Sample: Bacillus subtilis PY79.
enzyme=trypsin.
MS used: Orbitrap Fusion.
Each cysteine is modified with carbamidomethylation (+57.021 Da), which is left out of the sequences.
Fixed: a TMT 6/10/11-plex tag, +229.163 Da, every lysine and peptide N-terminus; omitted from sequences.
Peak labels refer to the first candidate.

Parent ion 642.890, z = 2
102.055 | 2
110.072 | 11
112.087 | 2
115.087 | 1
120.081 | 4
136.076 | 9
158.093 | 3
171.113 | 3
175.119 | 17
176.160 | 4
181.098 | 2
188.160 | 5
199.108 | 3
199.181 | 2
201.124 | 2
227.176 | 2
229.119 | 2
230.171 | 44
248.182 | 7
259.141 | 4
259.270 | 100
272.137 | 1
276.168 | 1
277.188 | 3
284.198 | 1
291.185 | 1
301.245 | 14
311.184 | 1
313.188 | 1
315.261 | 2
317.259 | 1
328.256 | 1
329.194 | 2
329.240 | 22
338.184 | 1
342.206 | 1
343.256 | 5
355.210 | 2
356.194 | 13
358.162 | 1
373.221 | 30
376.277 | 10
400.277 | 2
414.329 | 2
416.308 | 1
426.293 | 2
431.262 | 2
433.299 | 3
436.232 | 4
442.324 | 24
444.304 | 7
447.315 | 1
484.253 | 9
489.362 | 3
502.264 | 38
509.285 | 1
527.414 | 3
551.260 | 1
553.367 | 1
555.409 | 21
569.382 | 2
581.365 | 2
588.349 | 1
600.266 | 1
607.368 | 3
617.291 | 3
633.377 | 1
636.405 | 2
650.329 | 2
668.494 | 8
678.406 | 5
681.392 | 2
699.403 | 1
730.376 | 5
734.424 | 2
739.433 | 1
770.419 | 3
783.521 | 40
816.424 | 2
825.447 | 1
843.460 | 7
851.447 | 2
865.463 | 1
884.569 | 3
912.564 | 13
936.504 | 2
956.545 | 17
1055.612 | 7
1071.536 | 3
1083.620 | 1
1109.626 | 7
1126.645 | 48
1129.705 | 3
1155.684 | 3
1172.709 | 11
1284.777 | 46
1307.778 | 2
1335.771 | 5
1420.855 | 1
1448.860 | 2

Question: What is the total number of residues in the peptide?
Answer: 9 residues.

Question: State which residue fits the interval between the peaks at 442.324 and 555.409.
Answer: That is a gap of 113.085, so it matches leucine or isoleucine (L/I) (residue mass 113.084).

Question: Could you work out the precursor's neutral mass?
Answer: The calculation (m/z − 1.00728) × 2 returns 1283.765 Da.

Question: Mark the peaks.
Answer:
y1+	175.119
y2+	276.168
y3+	373.221
y4+	502.264
y5+	617.291
y6+	730.376
y7+	843.460
y8+	956.545
b1+	329.240
b2+	442.324
b3+	555.409
b4+	668.494
b5+	783.521
b6+	912.564
y1-NH3+	158.093
y2-NH3+	259.141
y3-H2O+	355.210
y3-NH3+	356.194
y4-H2O+	484.253
y5-NH3+	600.266
y7-H2O+	825.447
a1+	301.245
a2+	414.329
a3+	527.414
a6+	884.569
p+	1284.777
PT-CO internal	171.113
PT-H2O internal	181.098
PT internal	199.108
LI-CO internal	199.181
LD-CO internal	201.124
LI internal	227.176
LD internal	229.119
ILD internal	342.206
LDE internal	358.162
imm(E)	102.055
imm(R-NH3)	112.087
tag ion	230.171

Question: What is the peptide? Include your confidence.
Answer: VLILDEPTR
Probability: 99%
Alternative assignments: n/a
Another precursor seems to contribute: LTHTGDGYSLVDFNR/3 at m/z 642.00, with y3+ 436.232, b2+ 444.304, y4+ 551.260, b3+ 581.365, y5+ 650.329, b5+ 739.433